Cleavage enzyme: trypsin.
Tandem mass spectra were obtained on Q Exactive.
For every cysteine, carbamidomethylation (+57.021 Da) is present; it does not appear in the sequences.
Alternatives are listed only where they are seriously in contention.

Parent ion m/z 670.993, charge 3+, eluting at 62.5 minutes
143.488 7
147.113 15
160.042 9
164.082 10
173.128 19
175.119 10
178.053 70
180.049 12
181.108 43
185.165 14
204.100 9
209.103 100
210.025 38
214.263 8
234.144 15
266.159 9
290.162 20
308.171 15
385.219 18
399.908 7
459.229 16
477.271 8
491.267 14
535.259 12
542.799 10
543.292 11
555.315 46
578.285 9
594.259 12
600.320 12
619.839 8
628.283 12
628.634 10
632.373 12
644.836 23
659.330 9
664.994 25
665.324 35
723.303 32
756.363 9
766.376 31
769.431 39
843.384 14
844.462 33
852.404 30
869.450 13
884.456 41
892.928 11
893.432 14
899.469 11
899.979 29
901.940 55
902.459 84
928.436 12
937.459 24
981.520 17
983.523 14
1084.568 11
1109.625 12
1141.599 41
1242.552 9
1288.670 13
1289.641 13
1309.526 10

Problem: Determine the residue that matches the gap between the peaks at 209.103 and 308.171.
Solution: The step is 99.068; valine (V) has residue mass 99.068 and matches it.

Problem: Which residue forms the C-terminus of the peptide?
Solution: It is lysine (K).

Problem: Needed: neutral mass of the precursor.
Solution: 2009.957 Da = 3 × (m/z − 1.00728).

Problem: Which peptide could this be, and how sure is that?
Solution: HAVGN(deam)NEFGTVDHERLSK
How sure: 0.85
Runners-up: HAVGNN(deam)EFGTVDHERLSK - 0.10

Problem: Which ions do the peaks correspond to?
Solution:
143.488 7 unknown
147.113 15 y1
160.042 9 unknown
164.082 10 unknown
173.128 19 unknown
175.119 10 unknown
178.053 70 unknown
180.049 12 unknown
181.108 43 a2
185.165 14 unknown
204.100 9 unknown
209.103 100 b2
210.025 38 unknown
214.263 8 unknown
234.144 15 y2
266.159 9 unknown
290.162 20 b3-H2O
308.171 15 b3
385.219 18 y6(2+)
399.908 7 unknown
459.229 16 unknown
477.271 8 unknown
491.267 14 unknown
535.259 12 unknown
542.799 10 y9(2+)
543.292 11 unknown
555.315 46 unknown
578.285 9 unknown
594.259 12 b6
600.320 12 unknown
619.839 8 unknown
628.283 12 unknown
628.634 10 unknown
632.373 12 y5
644.836 23 y11(2+)
659.330 9 unknown
664.994 25 precursor-H2O(3+)
665.324 35 precursor-NH3(3+)
723.303 32 b7
756.363 9 unknown
766.376 31 y13(2+)
769.431 39 y6
843.384 14 y15-H2O(2+)
844.462 33 unknown
852.404 30 y15(2+)
869.450 13 unknown
884.456 41 y7
892.928 11 y16-H2O(2+)
893.432 14 y16-NH3(2+)
899.469 11 unknown
899.979 29 unknown
901.940 55 y16(2+)
902.459 84 unknown
928.436 12 y17-H2O(2+)
937.459 24 y17(2+)
981.520 17 unknown
983.523 14 y8
1084.568 11 y9
1109.625 12 unknown
1141.599 41 y10
1242.552 9 b12
1288.670 13 y11
1289.641 13 unknown
1309.526 10 unknown